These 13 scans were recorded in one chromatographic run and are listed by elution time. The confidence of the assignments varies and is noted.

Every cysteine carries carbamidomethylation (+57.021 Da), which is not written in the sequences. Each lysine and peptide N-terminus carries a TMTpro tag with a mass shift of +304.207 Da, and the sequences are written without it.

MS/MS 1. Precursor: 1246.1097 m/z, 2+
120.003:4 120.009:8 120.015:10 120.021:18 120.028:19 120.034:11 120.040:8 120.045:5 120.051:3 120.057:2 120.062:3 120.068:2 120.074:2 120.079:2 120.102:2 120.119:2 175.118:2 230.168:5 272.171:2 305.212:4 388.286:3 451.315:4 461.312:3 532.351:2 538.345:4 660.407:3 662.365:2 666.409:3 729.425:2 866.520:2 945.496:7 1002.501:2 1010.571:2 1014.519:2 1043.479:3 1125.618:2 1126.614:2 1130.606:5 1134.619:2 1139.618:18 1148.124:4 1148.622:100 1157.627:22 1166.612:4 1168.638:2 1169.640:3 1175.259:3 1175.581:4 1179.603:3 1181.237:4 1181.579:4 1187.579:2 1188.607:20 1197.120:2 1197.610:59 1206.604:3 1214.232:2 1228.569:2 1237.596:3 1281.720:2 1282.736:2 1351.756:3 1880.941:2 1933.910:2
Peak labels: y1 451.315, y2 538.345, y3 666.409, y5 866.520, y7 1010.571, y9 1168.638, y10 1281.720, b1 461.312, b2 532.351, b3 660.407, b6 1043.479, b4-H3PO4 729.425, b6-H3PO4 945.496, precursor-H3PO4^2 1197.120, precursor-NH3^2 1237.596, whole tag 305.212
Potential peptides:
- RAQS[+79.9663]TDS[+79.9663]LGTSGSLQSK (0.75)
- RAQST[+79.9663]DS[+79.9663]LGTSGSLQSK (0.15)
Neutral mass: 2490.205 Da

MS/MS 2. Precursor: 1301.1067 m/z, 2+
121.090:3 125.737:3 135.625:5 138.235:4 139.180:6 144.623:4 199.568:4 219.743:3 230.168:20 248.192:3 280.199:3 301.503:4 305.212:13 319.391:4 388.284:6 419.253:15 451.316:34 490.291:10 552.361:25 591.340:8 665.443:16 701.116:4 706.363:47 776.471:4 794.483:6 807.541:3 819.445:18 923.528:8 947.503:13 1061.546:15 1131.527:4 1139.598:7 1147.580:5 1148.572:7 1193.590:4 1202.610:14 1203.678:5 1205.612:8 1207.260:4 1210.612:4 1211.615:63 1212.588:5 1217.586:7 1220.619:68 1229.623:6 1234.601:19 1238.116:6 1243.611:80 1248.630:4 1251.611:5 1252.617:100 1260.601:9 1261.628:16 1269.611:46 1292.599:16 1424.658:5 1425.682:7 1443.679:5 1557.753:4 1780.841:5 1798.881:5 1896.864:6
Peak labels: y1 451.316, y2 552.361, y3 665.443, y4 794.483, y5 923.528, y7 1139.598, b1 419.253, b2 490.291, b3 591.340, b4 706.363, b5 819.445, b6 947.503, b7 1061.546, b8 1148.572, y4-H2O 776.471, y8-NH3 1269.611, b9-H3PO4 1217.586, precursor-NH3^2 1292.599, whole tag 305.212
Potential peptides:
- NATDLQNSS[+79.9663]M[+15.9949]SEEELTK (0.90)
Formula: C91[13C]14H176N23[15N]4O44PS
Matched intensity: 37%
Cleavages seen: 14 of 16
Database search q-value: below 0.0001
Protein match: Peroxisomal biogenesis factor 19 (PEX19, P40855)
Location: 139-155
Organism: Homo sapiens
Neutral mass: 2600.199 Da

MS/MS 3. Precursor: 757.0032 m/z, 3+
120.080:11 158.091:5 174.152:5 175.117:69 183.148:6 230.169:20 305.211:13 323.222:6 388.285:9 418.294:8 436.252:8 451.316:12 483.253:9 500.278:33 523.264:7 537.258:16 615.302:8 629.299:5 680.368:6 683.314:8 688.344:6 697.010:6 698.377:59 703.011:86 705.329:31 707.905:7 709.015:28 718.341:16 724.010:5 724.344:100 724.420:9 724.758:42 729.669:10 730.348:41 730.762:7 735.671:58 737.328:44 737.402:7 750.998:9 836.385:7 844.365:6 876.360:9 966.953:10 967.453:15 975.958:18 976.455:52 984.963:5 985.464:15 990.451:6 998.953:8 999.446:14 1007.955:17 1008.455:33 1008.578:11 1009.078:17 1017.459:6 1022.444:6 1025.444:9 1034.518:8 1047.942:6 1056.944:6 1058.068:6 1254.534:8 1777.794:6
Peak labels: y1 175.117, y4 500.278, y6 698.377, b1 436.252, b3 683.314, b6^2 537.258, b8^2 629.299, b15^2 1047.942, y1-NH3 158.091, y4-NH3 483.253, y6-H2O 680.368, b10-H3PO4^2 737.328, b12-H3PO4^2 836.385, b12-H2O^2 876.360, b15-H3PO4^2 998.953, precursor-H3PO4^3 724.344, precursor-CH4SO^3 735.671, precursor-H2O^3 750.998, imm(F) 120.080, whole tag 305.211, b15-H3PO4^2 isotope 999.446
Potential peptides:
- MSCFSRPSM[+15.9949]S[+79.9663]PTPLDR (0.98)
Formula: C85[13C]7H151N24[15N]2O32PS3
Matched intensity: 44%
Cleavages seen: 7 of 15
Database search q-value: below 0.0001
Protein match: Serine/arginine repetitive matrix protein 2 (SRRM2, Q9UQ35)
Location: 2114-2129
Organism: Homo sapiens
Neutral mass: 2267.988 Da

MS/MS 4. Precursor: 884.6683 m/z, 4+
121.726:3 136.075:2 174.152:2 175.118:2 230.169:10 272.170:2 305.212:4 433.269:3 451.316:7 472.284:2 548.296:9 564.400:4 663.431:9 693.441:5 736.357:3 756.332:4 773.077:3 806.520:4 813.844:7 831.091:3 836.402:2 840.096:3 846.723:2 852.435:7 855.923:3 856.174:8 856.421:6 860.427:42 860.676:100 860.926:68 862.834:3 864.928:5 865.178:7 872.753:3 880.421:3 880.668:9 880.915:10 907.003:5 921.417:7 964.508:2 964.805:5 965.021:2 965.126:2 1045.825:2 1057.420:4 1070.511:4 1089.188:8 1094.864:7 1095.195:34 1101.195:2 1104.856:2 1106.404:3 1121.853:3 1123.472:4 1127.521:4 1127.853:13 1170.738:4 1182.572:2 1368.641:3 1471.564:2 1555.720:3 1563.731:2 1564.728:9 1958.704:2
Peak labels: y1 451.316, y2 564.400, y3 693.441, y4 806.520, y6^2 663.431, y10^2 907.003, y16^3 872.753, b1 433.269, precursor-NH3^4 880.421, imm(Y) 136.075, whole tag 305.212, precursor-NH3^4 isotope 880.668, precursor-NH3^4 2nd isotope 880.915
Potential peptides:
- QNGSNDS[+79.9663]DRYSDNEEDSKIELK (0.25)
- QNGSNDSDRYS[+79.9663]DNEEDSKIELK (0.25)
- QNGSNDSDRY[+79.9663]SDNEEDSKIELK (0.20)
- QNGS[+79.9663]NDSDRYSDNEEDSKIELK (0.20)
Neutral mass: 3534.644 Da

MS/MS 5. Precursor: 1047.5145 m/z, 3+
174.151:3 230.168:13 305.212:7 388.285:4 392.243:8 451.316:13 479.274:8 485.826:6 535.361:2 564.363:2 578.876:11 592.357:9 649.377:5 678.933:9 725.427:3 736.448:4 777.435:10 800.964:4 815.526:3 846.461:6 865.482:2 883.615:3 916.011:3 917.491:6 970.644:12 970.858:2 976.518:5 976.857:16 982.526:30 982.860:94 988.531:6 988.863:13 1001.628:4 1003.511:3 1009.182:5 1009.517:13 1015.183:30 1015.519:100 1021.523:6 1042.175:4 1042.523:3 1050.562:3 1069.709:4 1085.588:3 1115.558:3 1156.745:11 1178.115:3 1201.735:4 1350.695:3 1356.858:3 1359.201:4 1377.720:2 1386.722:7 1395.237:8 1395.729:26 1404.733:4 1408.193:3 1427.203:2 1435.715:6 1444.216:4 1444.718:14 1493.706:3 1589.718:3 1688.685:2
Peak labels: none made
Potential peptides: not identified
Neutral mass: 3139.522 Da

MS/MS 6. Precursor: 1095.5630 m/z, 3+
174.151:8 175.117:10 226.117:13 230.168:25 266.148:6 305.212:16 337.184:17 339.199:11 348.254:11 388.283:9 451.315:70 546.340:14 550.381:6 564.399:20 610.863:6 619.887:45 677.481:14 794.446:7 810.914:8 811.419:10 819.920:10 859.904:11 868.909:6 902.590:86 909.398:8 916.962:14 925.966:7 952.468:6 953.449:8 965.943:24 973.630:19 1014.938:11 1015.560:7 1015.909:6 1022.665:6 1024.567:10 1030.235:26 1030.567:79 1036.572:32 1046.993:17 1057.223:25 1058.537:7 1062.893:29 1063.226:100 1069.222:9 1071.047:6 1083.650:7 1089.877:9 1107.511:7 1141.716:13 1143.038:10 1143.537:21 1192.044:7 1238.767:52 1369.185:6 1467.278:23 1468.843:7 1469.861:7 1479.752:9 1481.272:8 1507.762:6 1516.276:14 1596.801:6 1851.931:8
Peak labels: y1 451.315, y2 564.399, y3 677.481, y5 902.590, y6 973.630, y8 1141.716, y9 1238.767, y9^2 619.887, b9^2 868.909, b4-H3PO4^2 546.340, b5-H3PO4^2 610.863, b9-H3PO4^2 819.920, b9-H2O^2 859.904, b11-H2O^2 1014.938, b15-H3PO4^2 1143.038, precursor-H3PO4^3 1062.893, precursor-NH3^3 1089.877, internal PQ 226.117, internal PPA 266.148, internal PPAA 337.184, internal PQL 339.199, whole tag 305.212, precursor-H3PO4^3 isotope 1063.226, b15-H3PO4^2 isotope 1143.537
Potential peptides:
- KRES[+79.9663]ESESDET[+79.9663]PPAAPQLIK (0.60)
- KRES[+79.9663]ESES[+79.9663]DETPPAAPQLIK (0.15)
- KRES[+79.9663]ES[+79.9663]ESDETPPAAPQLIK (0.10)
Protein match: H/ACA ribonucleoprotein complex subunit DKC1 (DKC1, O60832)
Location: 448-467
Organism: Homo sapiens
Neutral mass: 3283.667 Da

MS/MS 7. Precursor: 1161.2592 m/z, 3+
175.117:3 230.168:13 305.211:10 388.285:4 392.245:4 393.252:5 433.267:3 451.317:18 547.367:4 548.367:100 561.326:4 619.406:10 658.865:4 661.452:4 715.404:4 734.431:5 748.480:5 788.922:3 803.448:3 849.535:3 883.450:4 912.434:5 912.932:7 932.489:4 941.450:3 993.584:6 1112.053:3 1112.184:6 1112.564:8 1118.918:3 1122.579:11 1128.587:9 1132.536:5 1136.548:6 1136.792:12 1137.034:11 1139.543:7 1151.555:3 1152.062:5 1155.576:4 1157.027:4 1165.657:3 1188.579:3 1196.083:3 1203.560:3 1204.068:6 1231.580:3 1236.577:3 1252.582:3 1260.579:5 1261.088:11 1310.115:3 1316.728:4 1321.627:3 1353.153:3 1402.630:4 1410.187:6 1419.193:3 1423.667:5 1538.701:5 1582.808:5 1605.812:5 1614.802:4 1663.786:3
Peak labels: y1 451.317, y2 548.367, y3 661.452, y4 748.480, y5 849.535, y7 993.584, y9 1165.657, b1 392.245, b6 1316.728, b6^2 658.865, b7^2 715.404, b8^2 788.922, y19-H2O^2 1203.560, b16-H3PO4^2 1196.083, b16-NH3^2 1236.577, b20-NH3^2 1402.630, precursor-H3PO4^3 1128.587, precursor-NH3^3 1155.576, whole tag 305.211, y19-H2O^2 isotope 1204.068
Potential peptides:
- SFSKEELM[+15.9949]SS[+79.9663]DLEETAGSTSIPK (0.50)
- SFSKEELM[+15.9949]S[+79.9663]SDLEETAGSTSIPK (0.35)
Protein match: Nucleolar protein 56 (NOP56, O00567)
Location: 511-533
Organism: Homo sapiens
Neutral mass: 3480.756 Da

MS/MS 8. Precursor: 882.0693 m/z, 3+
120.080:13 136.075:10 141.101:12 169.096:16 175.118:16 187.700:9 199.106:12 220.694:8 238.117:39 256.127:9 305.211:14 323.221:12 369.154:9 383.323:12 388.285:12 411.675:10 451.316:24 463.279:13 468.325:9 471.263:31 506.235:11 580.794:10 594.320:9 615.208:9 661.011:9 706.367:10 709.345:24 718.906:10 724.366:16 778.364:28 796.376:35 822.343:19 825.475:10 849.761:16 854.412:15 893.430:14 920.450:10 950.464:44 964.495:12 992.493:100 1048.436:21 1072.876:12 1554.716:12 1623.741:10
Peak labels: y1 175.118, y5 471.263, y8 822.343, y8^2 411.675, y10 1048.436, b2 463.279, b3 594.320, b4 709.345, b5 796.376, b6 893.430, b7 992.493, y8-H3PO4 724.366, y10-H3PO4 950.464, y16-H3PO4 1554.716, b5-H2O 778.364, a7 964.495, internal PA-CO 141.101, internal PA 169.096, internal PAS-H2O 238.117, internal PAS 256.127, imm(F) 120.080, whole tag 305.211
Potential peptides:
- SAMDSPVPASMFAPEPSS[+79.9663]PGAAR (0.80)
- SAMDSPVPASMFAPEPS[+79.9663]SPGAAR (0.10)
Protein match: GTP-binding protein 1 (GTPBP1, O00178)
Location: 8-30
Organism: Homo sapiens
Neutral mass: 2643.186 Da

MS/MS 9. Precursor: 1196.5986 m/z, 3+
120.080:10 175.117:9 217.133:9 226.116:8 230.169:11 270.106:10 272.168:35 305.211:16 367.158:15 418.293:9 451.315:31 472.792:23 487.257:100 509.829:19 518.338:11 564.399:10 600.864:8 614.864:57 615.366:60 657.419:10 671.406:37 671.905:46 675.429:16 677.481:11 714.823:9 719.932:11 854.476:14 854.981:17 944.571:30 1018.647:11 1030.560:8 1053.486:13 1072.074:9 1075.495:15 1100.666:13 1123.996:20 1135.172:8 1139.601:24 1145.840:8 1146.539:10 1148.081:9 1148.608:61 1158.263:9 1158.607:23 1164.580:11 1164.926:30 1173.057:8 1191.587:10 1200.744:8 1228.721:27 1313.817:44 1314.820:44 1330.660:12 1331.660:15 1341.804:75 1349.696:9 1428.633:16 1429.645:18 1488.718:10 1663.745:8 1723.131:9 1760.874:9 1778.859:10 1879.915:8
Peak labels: y1 175.117, y5 487.257, y14 1428.633, y14^2 714.823, y22^2 1123.996, b6 944.571, b6^2 472.792, b8 1100.666, b9 1228.721, b9^2 614.864, b10 1341.804, b10^2 671.406, b11^2 719.932, b14^2 854.476, y14-H3PO4 1330.660, b20-H2O^2 1148.608, a10 1313.817, internal PGD 270.106, internal PPGD 367.158, imm(F) 120.080, whole tag 305.211, b9^2 isotope 615.366, b10^2 isotope 671.905, b14^2 isotope 854.981, a10 isotope 1314.820, y14-H3PO4 isotope 1331.660, y14 isotope 1429.645
Potential peptides:
- RVVLGDGVQLPPGDYSTTPGGTLFSTT[+79.9663]PGGTR (0.50)
- RVVLGDGVQLPPGDYSTTPGGTLFS[+79.9663]TTPGGTR (0.25)
- RVVLGDGVQLPPGDYSTTPGGTLFST[+79.9663]TPGGTR (0.05)
- RVVLGDGVQLPPGDYSTTPGGT[+79.9663]LFSTTPGGTR (0.05)
Protein match: Eukaryotic translation initiation factor 4E-binding protein 1 (EIF4EBP1, Q13541)
Location: 20-51
Organism: Homo sapiens
Neutral mass: 3586.774 Da

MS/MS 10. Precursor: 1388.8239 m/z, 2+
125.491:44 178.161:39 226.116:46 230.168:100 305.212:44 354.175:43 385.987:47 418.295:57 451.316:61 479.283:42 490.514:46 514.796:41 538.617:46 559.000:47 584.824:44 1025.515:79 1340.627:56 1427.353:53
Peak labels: none made
Potential peptides: unknown
Neutral mass: 2775.633 Da

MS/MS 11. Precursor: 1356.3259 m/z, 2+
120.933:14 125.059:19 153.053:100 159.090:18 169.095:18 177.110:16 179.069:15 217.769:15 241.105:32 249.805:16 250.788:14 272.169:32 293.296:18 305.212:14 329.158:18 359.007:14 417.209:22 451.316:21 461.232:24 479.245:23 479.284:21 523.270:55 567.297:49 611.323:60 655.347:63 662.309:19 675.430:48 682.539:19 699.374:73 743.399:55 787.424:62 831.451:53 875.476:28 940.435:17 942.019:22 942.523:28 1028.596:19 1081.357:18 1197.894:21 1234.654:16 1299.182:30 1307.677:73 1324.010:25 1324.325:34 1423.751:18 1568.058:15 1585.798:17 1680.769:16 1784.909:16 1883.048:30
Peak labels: none made
Potential peptides: no peptide assigned
Neutral mass: 2710.637 Da

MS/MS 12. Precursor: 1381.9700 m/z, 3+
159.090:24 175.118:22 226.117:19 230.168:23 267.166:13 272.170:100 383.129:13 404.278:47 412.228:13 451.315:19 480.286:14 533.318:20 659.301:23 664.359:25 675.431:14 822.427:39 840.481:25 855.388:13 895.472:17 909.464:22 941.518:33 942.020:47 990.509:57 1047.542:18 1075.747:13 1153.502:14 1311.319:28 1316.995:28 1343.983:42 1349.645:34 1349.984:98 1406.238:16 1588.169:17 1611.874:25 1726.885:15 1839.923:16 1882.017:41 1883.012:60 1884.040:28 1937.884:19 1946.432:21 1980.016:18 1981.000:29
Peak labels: y1 175.118, y2 272.170, y14 1980.016, y14^2 990.509, b1 404.278, b2 533.318, b3 664.359, b5 822.427, b6 909.464, y4-H3PO4 412.228, y14-H3PO4 1882.017, y14-H3PO4^2 941.518, imm(W) 159.090, y14-H3PO4^2 isotope 942.020, y14-H3PO4 isotope 1883.012
Potential peptides:
- VEMGTSS[+79.9663]QNDVDMSWIPQETLNQINKAS[+79.9663]PR (0.60)
- VEMGTSSQNDVDMS[+79.9663]WIPQETLNQINKAS[+79.9663]PR (0.25)
- VEMGTS[+79.9663]SQNDVDMSWIPQETLNQINKAS[+79.9663]PR (0.05)
Neutral mass: 4142.888 Da

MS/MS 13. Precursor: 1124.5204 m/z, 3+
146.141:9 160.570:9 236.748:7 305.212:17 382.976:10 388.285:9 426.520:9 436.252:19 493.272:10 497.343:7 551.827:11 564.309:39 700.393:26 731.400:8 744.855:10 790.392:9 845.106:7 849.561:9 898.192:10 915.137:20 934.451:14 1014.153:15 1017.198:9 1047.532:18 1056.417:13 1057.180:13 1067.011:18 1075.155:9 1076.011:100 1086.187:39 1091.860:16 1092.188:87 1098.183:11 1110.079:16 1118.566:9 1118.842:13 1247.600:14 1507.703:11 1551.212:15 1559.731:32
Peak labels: b1 436.252, b2 493.272, b3 564.309, b5 790.392, b7 934.451, b8 1047.532, b9 1118.566, b10 1247.600, y10-H3PO4 1056.417, y11-H3PO4^2 744.855, precursor-H3PO4^3 1091.860, precursor-NH3^3 1118.842, whole tag 305.212
Potential peptides:
- MGAPESGLAEYLFDKHTLGDS[+79.9663]DNES (0.60)
- MGAPESGLAEYLFDKHT[+79.9663]LGDSDNES (0.20)
- MGAPESGLAEYLFDKHTLGDSDNES[+79.9663] (0.10)
Protein match: Ferritin heavy chain (FTH1, P02794)
Location: 159-183
Organism: Homo sapiens
Neutral mass: 3370.539 Da

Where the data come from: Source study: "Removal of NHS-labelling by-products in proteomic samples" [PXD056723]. The study's record names Homo sapiens and Bos taurus. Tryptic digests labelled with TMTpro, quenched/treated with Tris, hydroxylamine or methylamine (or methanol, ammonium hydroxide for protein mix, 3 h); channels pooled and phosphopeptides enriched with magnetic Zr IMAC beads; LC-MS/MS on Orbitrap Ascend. Sample details: strain: Expi293; material: cell line tryptic peptides; treatment: pooled quench conditions; extract: phosphopeptide enriched (Zr IMAC); pooled channels: Tris, hydroxylamine, methylamine quench. Enzyme used for proteolysis: trypsin. MS instrument: Orbitrap Ascend | fragmentation: HCD.